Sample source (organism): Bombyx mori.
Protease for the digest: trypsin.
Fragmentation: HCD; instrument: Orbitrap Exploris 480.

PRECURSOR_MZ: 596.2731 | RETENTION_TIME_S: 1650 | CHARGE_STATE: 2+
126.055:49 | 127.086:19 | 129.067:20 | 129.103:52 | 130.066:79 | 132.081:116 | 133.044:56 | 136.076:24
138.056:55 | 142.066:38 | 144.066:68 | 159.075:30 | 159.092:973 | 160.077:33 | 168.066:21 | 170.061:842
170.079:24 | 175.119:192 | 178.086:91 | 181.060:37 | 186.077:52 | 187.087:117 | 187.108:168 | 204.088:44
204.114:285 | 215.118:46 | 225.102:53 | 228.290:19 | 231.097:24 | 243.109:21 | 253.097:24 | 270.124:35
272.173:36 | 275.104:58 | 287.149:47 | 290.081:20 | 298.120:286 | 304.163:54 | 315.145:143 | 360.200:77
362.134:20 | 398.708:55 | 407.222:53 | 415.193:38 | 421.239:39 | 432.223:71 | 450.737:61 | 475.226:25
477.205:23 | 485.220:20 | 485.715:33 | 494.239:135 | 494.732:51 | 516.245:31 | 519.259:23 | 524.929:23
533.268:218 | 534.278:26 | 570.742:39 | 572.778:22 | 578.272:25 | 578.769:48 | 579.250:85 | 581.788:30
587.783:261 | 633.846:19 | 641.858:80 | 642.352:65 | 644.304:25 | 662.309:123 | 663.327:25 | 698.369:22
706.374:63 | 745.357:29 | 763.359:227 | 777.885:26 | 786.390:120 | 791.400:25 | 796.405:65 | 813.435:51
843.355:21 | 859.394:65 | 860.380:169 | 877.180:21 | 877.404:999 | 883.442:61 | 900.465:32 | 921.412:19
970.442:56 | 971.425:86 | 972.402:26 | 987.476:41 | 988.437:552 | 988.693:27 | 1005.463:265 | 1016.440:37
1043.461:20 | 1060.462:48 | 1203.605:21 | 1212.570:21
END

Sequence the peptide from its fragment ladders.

Precursor (2+) at m/z 596.2731: neutral mass 1190.532 Da.

y fragments, read from the C-terminus, starting with one water and one proton (19.018):
y1 175.119: +156.101 = R
y2 304.163: +129.044 = E
y3 432.223: +128.060 = Q
y4 533.268: +101.045 = T
y5 662.309: +129.041 = E
y6 763.359: +101.050 = T
y7 877.404: +114.045 = N
y8 1005.463: +128.059 = Q
From: last y ion; to: whole peptide (MH+); difference: 186.08 = W

Assigned peptide WQNTETQER, theoretical mass 1190.532 Da.

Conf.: near certain, 99%
Peaks accounted for:
- 175.119: y1
- 304.163: y2
- 432.223: y3
- 533.268: y4
- 662.309: y5
- 763.359: y6
- 877.404: y7
- 1005.463: y8
- 315.145: b2
- 415.193: y3-NH3
- 516.245: y4-NH3
- 644.304: y5-H2O
- 745.357: y6-H2O
- 859.394: y7-H2O
- 860.380: y7-NH3
- 988.437: y8-NH3
- 298.120: b2-NH3
- 287.149: a2
- 231.097: internal-TE
- 243.109: internal-QN
- 159.092: imm(W)